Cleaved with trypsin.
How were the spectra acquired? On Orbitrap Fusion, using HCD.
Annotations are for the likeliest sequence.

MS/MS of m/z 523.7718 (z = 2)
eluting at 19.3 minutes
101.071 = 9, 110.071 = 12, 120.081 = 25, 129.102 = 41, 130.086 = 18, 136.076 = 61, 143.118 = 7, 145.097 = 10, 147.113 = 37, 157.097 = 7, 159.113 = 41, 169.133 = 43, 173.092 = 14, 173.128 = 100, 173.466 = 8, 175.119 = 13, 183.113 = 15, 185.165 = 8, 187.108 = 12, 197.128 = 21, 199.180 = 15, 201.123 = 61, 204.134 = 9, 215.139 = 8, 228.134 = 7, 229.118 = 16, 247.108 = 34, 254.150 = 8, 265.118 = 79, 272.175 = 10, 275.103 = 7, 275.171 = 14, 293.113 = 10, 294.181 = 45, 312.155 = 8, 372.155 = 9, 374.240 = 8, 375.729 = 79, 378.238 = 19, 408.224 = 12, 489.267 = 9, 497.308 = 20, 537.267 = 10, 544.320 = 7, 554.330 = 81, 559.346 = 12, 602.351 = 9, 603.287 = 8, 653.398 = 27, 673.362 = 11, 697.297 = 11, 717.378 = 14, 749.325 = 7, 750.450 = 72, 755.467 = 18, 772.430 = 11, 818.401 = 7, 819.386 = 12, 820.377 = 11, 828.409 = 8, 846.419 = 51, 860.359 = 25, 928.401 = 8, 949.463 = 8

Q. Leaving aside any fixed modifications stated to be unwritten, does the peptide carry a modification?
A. No modification to report.

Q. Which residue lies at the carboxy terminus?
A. Lysine, i.e. K.

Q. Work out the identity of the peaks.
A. {"147.113": "y1", "204.134": "y2", "275.171": "y3", "374.240": "y4", "489.267": "y5", "602.351": "y6", "717.378": "y7", "846.419": "y8", "201.123": "b2", "129.102": "y1-H2O", "130.086": "y1-NH3", "187.108": "y2-NH3", "828.409": "y8-H2O", "183.113": "b2-H2O", "312.155": "b3-H2O", "173.128": "a2", "228.134": "int(VAG)"}

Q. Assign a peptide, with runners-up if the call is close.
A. TVEDIDVAGK
Assignment confidence: very strong, 99%